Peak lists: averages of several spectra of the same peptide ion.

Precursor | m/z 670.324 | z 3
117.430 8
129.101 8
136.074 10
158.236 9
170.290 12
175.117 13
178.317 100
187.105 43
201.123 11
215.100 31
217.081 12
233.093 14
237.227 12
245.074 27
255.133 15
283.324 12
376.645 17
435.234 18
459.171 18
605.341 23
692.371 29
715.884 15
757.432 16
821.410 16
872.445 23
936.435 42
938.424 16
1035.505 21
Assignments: 175.12 y1, 435.23 y3, 605.34 y5, 692.37 y6, 821.41 y7, 936.44 y8, 1035.51 y9, 215.10 b2, 459.17 b4, 872.45 y8-CH4SO, 187.11 a2, 217.08 internal-ES, 233.09 internal-TM, 245.07 internal-DE
Possible identities:
#1 DVDELGLTMVDESGLM(+15.99)LR (prob. 99%)
Formula: C83H141N21O32S2

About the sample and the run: The origin of the sample is Escherichia coli. Fragmentation: HCD.